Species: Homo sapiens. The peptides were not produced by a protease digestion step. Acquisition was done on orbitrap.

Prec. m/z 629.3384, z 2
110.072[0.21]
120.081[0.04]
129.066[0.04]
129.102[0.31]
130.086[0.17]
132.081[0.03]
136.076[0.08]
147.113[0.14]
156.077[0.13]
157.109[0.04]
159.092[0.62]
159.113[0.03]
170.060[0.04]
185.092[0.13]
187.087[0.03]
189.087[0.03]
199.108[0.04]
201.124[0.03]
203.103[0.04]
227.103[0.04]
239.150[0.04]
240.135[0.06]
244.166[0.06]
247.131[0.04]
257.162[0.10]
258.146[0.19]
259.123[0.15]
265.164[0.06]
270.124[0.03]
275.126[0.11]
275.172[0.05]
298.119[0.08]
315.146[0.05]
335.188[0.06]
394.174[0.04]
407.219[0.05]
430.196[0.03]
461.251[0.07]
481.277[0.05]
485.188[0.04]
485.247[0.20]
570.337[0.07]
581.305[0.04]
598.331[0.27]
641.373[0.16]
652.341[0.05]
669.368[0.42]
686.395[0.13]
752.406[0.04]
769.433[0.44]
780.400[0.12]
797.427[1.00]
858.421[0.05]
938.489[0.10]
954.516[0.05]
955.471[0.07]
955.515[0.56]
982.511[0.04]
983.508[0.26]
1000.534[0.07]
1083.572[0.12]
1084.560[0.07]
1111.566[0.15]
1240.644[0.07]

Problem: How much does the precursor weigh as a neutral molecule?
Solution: 1256.662 Da, from (m/z − 1.00728) × 2.

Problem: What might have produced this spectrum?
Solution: RQAELAQWQK (99%)

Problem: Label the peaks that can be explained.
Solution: 147.11 (y1) | 275.17 (y2) | 461.25 (y3) | 485.25 (b4) | 598.33 (b5) | 669.37 (b6) | 335.19 (b6(2+)) | 797.43 (b7) | 983.51 (b8) | 1111.57 (b9) | 129.10 (y1-H2O) | 130.09 (y1-NH3) | 257.16 (y2-H2O) | 258.15 (y2-NH3) | 581.31 (b5-NH3) | 652.34 (b6-NH3) | 780.40 (b7-NH3) | 570.34 (a5) | 641.37 (a6) | 769.43 (a7) | 955.52 (a8) | 1083.57 (a9) | 315.15 (QW internal) | 159.09 (imm. W)